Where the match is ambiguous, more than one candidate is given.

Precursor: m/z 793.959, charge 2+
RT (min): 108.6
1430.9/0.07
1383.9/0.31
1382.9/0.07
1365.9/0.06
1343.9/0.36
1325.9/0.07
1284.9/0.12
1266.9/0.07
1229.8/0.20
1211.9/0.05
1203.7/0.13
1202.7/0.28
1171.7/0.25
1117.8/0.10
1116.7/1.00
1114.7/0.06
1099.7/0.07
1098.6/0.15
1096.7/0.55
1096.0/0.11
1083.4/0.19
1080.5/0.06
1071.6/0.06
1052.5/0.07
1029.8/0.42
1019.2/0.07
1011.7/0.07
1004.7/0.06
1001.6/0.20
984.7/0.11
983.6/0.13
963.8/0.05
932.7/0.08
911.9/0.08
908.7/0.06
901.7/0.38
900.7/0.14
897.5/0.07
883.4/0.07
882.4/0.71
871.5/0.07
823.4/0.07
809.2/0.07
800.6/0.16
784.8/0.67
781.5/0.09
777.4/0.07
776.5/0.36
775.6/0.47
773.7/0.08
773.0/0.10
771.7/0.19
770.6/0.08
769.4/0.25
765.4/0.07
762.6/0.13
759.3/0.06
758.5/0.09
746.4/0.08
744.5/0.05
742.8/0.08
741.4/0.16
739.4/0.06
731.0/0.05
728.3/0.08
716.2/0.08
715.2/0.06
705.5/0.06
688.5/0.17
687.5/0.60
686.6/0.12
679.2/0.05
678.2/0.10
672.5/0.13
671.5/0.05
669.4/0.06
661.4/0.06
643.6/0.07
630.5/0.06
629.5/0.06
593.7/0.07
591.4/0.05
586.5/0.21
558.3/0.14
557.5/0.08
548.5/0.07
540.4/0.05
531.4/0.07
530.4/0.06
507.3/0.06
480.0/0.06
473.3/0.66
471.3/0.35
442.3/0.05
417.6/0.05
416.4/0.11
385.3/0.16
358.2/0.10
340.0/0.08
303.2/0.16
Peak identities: {"y(11)": 1116.7, "prec-H2O++": 784.8, "y(5)": 473.3, "y(7)": 687.5, "b(10)-H2O": 1096.7, "y(10)": 1029.8, "y(9)": 901.7, "y(13)": 1343.9, "b(4)": 471.3, "b(13)": 1383.9, "b(11)": 1171.7, "y(6)": 586.5, "y(12)": 1229.8, "b(9)": 1001.6, "y(7) iso1": 688.5, "y(3)": 303.2, "y(8)": 800.6, "b(8)": 900.7, "b(5)": 558.3, "b(9)-H2O": 983.6, "y(13)++": 672.5, "b(12)": 1284.9, "b(6)": 686.6, "y(4)": 416.4, "b(3)": 358.2, "y(11) iso1": 1117.8, "y(14)++": 716.2, "b(12)-H2O": 1266.9, "y(14)": 1430.9, "y(10)-H2O": 1011.7, "y(13)-H2O": 1325.9, "b(10)": 1114.7, "b(13)-H2O": 1365.9, "a(5)": 530.4, "b(5)-H2O": 540.4}
Peptide: (+57.02)-VSNLSQTITIGLVGK (moderate)

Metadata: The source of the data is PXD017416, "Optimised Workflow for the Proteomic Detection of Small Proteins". The analysed material came from Bacillus subtilis subsp. subtilis str. 168. Sample details: strain: 168 trp+; material: cells; extract: trypsin digest; method: LTQ Orbitrap Elite, CID. Protease for the digest: trypsin. MS2 fragmentation method: CID. Fragment masses are of low resolution, good to about 0.5 m/z.